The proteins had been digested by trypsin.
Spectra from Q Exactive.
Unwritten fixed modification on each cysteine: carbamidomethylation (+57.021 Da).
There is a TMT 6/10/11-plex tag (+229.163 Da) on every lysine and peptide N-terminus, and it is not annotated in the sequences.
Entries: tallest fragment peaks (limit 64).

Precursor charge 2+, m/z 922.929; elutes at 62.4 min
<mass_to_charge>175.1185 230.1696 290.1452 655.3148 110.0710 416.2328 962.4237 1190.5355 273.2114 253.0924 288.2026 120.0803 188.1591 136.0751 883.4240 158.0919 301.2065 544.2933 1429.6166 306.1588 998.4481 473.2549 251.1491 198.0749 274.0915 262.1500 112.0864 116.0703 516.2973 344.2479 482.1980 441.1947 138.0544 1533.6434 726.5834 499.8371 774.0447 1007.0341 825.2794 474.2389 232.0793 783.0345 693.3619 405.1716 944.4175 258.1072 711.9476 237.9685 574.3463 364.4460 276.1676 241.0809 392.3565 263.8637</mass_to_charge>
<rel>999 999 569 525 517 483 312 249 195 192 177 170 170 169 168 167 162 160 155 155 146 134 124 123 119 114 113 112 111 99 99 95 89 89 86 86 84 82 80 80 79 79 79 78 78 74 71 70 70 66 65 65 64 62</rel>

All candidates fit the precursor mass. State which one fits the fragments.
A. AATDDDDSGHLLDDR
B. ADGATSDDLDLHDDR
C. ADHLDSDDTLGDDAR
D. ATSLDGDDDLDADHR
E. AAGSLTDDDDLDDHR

Option: B; peptide: ADGATSDDLDLHDDR.

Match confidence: confident
Interpreted peaks:
y1: 175.1185
y2: 290.1452
y3: 405.1716
y5: 655.3148
y7: 883.4240
y8: 998.4481
y13: 1429.6166
b1: 301.2065
b2: 416.2328
b3: 473.2549
b4: 544.2933
b8: 962.4237
b10: 1190.5355
y1-NH3: 158.0919
b8-H2O: 944.4175
a1: 273.2114
a4: 516.2973
internal LH: 251.1491
internal HD: 253.0924
Imm-H: 110.0710
Imm-R-NH3: 112.0864
cleaved tag: 230.1696